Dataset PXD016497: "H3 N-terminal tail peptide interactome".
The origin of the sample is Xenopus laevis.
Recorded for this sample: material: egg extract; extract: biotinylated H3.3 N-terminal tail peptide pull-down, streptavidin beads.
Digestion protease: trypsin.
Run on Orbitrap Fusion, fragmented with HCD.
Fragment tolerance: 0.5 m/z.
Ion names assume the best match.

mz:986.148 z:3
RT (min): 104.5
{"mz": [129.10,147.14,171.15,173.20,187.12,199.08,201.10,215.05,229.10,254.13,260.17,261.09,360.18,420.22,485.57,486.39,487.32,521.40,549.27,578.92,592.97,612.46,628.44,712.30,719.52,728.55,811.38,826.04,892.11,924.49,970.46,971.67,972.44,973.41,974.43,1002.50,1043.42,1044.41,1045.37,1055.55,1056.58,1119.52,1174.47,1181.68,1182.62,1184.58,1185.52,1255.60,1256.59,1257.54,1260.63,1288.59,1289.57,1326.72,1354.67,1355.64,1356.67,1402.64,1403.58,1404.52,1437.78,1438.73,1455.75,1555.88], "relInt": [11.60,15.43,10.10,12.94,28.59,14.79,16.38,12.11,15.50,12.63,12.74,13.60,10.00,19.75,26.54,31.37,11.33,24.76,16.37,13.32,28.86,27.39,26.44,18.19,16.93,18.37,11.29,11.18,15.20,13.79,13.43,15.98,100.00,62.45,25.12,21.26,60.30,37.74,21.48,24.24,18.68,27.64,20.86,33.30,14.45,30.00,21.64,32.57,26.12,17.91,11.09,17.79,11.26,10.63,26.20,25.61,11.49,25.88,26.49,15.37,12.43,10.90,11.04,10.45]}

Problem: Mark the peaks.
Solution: 129.10 = y1-H2O, 147.14 = y1, 187.12 = a2, 215.05 = b2, 420.22 = y4, 549.27 = y5, 592.97 = b10 2+, 628.44 = b11 2+, 712.30 = y6, 719.52 = b13-H2O 2+, 728.55 = b13 2+, 811.38 = b7, 826.04 = b15-H2O 2+, 892.11 = b16 2+, 924.49 = b8, 972.44 = y8, 973.41 = y8 isotope, 1043.42 = y9, 1044.41 = y9 isotope, 1055.55 = b9, 1056.58 = b9 isotope, 1174.47 = y10, 1184.58 = b10, 1185.52 = b10 isotope, 1255.60 = b11, 1256.59 = b11 isotope, 1288.59 = y11, 1289.57 = y11 isotope, 1326.72 = a12, 1354.67 = b12, 1355.64 = b12 isotope, 1402.64 = y12, 1403.58 = y12 isotope, 1455.75 = b13

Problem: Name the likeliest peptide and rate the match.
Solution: DVPLRTELMEAVTVNNMAPYYEGLCK (confidence 99%)

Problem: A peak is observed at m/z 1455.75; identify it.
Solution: The signal at m/z 1455.75 is annotated b13: the first 13 residues (DVPLRTELMEAVT), charge 1+.